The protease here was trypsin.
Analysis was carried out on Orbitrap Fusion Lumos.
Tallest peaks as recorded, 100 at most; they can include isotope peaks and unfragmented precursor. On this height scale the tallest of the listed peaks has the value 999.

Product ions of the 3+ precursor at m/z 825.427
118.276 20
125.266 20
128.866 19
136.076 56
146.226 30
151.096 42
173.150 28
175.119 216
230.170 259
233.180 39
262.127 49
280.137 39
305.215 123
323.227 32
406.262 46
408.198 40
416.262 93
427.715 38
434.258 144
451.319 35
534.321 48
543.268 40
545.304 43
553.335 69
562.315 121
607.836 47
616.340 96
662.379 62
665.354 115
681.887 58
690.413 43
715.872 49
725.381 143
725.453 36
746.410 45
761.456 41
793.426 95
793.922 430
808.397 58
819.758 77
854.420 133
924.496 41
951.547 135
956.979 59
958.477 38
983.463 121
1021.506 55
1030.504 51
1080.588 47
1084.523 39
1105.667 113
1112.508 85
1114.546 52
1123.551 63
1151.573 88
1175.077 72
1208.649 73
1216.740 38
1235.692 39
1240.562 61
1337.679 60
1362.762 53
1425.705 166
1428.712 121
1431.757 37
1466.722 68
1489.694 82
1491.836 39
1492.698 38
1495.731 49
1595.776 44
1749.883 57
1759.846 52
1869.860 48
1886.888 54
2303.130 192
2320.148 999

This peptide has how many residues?
A total of 15 residues.

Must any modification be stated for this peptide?
Modified: yes (a TMTpro tag on the N-terminus and a TMTpro tag on K10).

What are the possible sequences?
[TMTpro]-EQYEEEQEGK[TMTpro]AELQR
Estimated probability: 99%

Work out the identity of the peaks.
136.076 imm(Y) | 175.119 y1 | 305.215 intact tag | 406.262 a1 | 416.262 y3 | 434.258 b1 | 534.321 a2 | 545.304 y4 | 553.335 y7++ | 562.315 b2 | 616.340 y5 | 681.887 y9++ | 690.413 EGK[TMTpro]A internal | 725.381 b3 | 746.410 y10++ | 819.758 p-NH3+++ | 854.420 b4 | 956.979 y13++ | 983.463 b5 | 1021.506 b12-NH3++ | 1105.667 y7 | 1112.508 b6 | 1240.562 b7 | 1362.762 y9 | 1749.883 y12

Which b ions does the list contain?
b1, b2, b3, b4, b5, b6 and b7.